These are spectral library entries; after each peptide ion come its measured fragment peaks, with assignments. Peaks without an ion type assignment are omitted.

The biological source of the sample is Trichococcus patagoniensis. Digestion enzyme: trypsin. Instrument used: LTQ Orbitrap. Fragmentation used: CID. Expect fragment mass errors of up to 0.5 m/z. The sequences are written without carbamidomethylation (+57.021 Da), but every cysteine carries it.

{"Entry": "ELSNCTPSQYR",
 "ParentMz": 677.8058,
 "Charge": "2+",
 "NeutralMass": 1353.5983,
 "mass": [338.41, 416.19, 426.15, 466.11, 513.34, 556.90, 586.12, 650.43, 651.42, 668.63, 751.36, 752.24, 802.29, 911.29, 1162.36, 1163.24],
 "I": [11, 17, 11, 3, 3, 35, 23, 100, 24, 26, 47, 11, 5, 15, 6, 4],
 "annotation": ["y2", "a4", "b4-H2O", "y3", "y8++", "y9++", "b5-H2O", "y5", "y5 isotope", "parent-H2O++", "y6", "y6 isotope", "b7", "y7", "b10-H2O", "b10-H2O isotope"]}
Assignment confidence: 0.99

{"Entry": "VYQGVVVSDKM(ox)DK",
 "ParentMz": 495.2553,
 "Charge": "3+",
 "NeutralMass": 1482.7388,
 "mass": [234.90, 262.83, 419.51, 547.21, 611.25, 611.97, 669.26, 692.84],
 "I": [11, 11, 2, 31, 100, 12, 3, 32],
 "annotation": ["a2", "b2", "y7++", "y10++ or b5", "y11++", "b11++", "b12++", "y12++"]}
Assignment confidence: 0.99

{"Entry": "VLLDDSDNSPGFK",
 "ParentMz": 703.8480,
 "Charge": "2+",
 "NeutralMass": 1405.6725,
 "mass": [213.00, 326.07, 448.20, 535.13, 555.98, 588.60, 597.57, 643.22, 649.23, 654.19, 764.44, 850.92, 872.11, 941.08, 941.95, 959.07, 966.28, 1063.10, 1081.19, 1082.17, 1096.35, 1194.30, 1195.40, 1260.19],
 "I": [6, 5, 31, 13, 11, 13, 80, 3, 11, 10, 11, 20, 8, 15, 10, 26, 33, 6, 72, 5, 3, 100, 3, 10],
 "annotation": ["b2", "b3", "y4", "y5", "b5", "y11-H2O++", "y11++", "b6", "y6", "y12++", "y7", "y8", "b8", "b9-H2O", "b9-H2O isotope", "b9", "y9", "y10-H2O", "y10", "y10 isotope", "b11-NH3", "y11", "y11 isotope", "b12"]}
Assignment confidence: 0.99

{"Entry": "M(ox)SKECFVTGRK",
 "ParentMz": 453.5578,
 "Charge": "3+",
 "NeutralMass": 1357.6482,
 "mass": [360.01, 400.10, 434.52, 461.18, 462.09, 560.32, 561.17, 597.28, 652.19, 799.06, 800.08],
 "I": [19, 55, 39, 100, 20, 38, 14, 41, 12, 39, 14],
 "annotation": ["y3", "b6++", "y7++", "y4", "y4 isotope", "y5", "y5 isotope", "y10-H2O++", "b5", "b6", "b6 isotope"]}
Assignment confidence: 0.99

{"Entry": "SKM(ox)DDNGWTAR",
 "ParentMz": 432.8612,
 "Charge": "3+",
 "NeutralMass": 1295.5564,
 "mass": [175.20, 246.01, 347.13, 354.26, 410.34, 475.52, 707.10, 708.17],
 "I": [10, 12, 71, 81, 9, 44, 100, 18],
 "annotation": ["y1", "y2", "y3", "b6++", "y7++", "b8++", "b6", "b6 isotope"]}
Assignment confidence: 0.98